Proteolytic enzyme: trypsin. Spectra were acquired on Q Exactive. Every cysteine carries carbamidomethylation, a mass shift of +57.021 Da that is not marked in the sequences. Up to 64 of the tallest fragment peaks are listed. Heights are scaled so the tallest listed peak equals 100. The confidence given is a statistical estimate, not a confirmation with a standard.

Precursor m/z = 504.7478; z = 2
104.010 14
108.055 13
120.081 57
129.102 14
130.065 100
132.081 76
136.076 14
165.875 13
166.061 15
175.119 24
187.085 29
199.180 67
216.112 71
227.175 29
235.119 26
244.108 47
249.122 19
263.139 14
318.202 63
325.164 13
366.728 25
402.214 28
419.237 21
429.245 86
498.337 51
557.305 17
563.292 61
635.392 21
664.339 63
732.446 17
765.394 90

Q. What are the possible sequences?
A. GWTTGSPFR
Match probability: 0.99

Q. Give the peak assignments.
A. 175.119 is y1 +R, 419.237 is y3 +PF, 563.292 is y5 +GS, 664.339 is y6 +T, 765.394 is y7 +T, 244.108 is b2 +GW, 402.214 is y3-NH3, 216.112 is a2, 120.081 is imm F